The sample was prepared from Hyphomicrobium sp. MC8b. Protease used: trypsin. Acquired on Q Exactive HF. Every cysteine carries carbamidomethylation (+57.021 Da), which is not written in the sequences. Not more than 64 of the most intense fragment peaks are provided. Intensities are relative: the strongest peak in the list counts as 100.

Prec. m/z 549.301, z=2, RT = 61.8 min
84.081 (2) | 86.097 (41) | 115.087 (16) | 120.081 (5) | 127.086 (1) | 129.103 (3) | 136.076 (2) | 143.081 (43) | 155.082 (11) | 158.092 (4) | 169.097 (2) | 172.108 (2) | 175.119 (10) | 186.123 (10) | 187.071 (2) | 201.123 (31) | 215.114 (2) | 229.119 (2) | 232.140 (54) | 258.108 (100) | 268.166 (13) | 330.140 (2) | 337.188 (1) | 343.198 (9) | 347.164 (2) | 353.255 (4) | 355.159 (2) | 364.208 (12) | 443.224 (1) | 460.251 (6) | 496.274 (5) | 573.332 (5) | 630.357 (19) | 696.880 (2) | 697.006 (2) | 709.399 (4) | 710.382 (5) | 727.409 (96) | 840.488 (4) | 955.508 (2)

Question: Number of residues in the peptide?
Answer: The peptide is 11 residues long.

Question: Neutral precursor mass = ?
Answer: M = (m/z − 1.00728) × 2 = 1096.587 Da.

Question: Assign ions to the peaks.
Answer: 175.119 [y1 +R], 232.140 [y2 +G], 347.164 [y3 +D], 460.251 [y4 +L], 573.332 [y5 +L], 630.357 [y6 +G], 727.409 [y7 +P], 364.208 [y7(2+)], 840.488 [y8 +I], 143.081 [b2 +AA], 258.108 [b3 +D], 158.092 [y1-17], 215.114 [y2-17], 330.140 [y3-17], 443.224 [y4-17], 709.399 [y7-18], 710.382 [y7-17], 115.087 [a2], 127.086 [internal PG-28], 155.082 [internal PG], 187.071 [internal AD], 201.123 [internal DI-28], 229.119 [internal DI], 268.166 [internal IPG], 496.274 [internal PGLLD], 86.097 [imm L/I]

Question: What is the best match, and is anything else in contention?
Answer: AADIPGLLDGR
Certainty: very high

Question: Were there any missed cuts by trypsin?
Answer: Zero.

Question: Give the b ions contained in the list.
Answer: b2 and b3.